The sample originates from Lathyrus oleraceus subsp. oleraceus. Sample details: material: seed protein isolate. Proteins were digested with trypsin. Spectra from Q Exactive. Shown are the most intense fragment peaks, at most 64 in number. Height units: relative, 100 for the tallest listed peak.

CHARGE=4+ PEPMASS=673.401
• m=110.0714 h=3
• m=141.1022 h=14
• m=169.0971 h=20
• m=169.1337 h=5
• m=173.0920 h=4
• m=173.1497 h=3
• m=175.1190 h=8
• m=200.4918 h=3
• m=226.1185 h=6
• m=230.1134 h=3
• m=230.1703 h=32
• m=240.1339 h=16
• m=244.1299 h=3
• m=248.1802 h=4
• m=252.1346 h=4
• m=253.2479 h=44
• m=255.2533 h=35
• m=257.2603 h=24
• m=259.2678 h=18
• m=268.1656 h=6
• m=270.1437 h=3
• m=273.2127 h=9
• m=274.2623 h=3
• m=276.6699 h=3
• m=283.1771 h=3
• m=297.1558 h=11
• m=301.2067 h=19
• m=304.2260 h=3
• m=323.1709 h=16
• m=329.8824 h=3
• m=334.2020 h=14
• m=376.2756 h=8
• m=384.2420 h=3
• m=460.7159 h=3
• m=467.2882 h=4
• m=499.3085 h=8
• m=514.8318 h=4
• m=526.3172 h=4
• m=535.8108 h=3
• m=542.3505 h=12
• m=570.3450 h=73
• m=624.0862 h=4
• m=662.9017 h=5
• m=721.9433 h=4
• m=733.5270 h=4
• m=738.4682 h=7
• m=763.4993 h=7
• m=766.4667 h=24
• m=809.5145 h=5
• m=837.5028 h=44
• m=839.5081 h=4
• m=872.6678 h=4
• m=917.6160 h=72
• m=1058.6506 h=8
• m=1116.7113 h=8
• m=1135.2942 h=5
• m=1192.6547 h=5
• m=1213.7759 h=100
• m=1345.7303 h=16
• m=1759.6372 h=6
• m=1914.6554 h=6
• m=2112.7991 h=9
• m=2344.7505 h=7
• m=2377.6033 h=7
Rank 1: (+229.16)-APTAPVAPAATATQPAQPSK(+229.16)K(+229.16)
Match confidence: 99%
Mods: a TMT 6/10/11-plex tag on the N-terminus, a TMT 6/10/11-plex tag on K20 and a TMT 6/10/11-plex tag on K21
Intensity explained: 64%
Bonds covered: 11 of 20
Protein match: Ribosomal protein L19 (KIW84_064470, A0A9D4WEF8)
Protein positions: 189-209
Protein's organism: Pisum sativum
Observed mass: 2689.575 Da
Order not shown by the fragments: P2-T3, P5-V6, P8-A12, T13-Q14, A16-Q17, P18-S19
Annotated peaks: y7 = 1213.7759, b4 = 570.3450, y4 = 917.6160, b7 = 837.5028, whole tag = 230.1703, b6 = 766.4667, int. AP = 169.0971, b1 = 301.2067, int. APA = 240.1339, int. AP-CO = 141.1022, a4 = 542.3505, int. QPA = 297.1558, a1 = 273.2127, b3 = 499.3085, y1 = 376.2756, y6 = 1116.7113, a6 = 738.4682, int. APV = 268.1656, int. QP = 226.1185, y8-NH3^2 = 662.9017, y2 = 733.5270, int. PTA-H2O = 252.1346, y5-NH3^2 = 514.8318, y9^2 = 721.9433, int. TA = 173.0920, int. TQ = 230.1134, int. AAT = 244.1299, int. PTA = 270.1437